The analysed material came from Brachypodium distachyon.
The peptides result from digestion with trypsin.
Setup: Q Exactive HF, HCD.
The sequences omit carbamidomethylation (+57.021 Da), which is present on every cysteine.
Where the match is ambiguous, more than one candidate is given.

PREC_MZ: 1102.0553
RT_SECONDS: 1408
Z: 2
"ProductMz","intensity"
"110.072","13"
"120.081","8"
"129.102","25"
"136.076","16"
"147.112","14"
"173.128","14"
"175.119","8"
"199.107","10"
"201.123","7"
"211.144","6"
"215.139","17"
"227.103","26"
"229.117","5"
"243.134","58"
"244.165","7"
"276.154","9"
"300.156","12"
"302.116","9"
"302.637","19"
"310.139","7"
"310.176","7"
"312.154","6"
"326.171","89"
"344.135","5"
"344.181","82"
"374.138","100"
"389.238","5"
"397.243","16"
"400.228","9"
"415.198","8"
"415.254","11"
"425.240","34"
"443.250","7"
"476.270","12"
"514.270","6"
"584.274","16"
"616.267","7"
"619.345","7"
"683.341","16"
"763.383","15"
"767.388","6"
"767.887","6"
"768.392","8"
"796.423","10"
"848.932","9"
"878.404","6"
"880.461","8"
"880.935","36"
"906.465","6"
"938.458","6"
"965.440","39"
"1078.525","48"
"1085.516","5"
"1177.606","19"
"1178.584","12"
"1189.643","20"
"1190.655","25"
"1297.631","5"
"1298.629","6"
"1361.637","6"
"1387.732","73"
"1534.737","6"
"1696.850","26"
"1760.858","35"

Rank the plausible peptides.
IETVPEM[Oxidation]PLVISDSAESIEK
Est. probability: 99%

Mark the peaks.
y(1)-18 = 129.102, y(1) = 147.112, internal-TV-28 = 173.128, internal-PE-28 = 199.107, internal-TV = 201.123, internal-PL = 211.144, a(2) = 215.139, internal-PE = 227.103, b(2) = 243.134, y(2) = 276.154, b(3)-18 = 326.171, b(3) = 344.181, internal-PEM[Oxidation] = 374.138, y(3) = 389.238, a(4) = 415.254, b(4)-18 = 425.240, b(4) = 443.250, y(4) = 476.270, internal-PEM[Oxidation]PL = 584.274, internal-PEM[Oxidation]PLV = 683.341, y(7) = 763.383, y(14)(2+) = 767.887, y(14)(2+)+i = 768.392, y(16)-64(2+) = 848.932, y(8) = 878.404, y(16)(2+) = 880.935, y(9) = 965.440, y(10) = 1078.525, y(13) = 1387.732, y(16) = 1760.858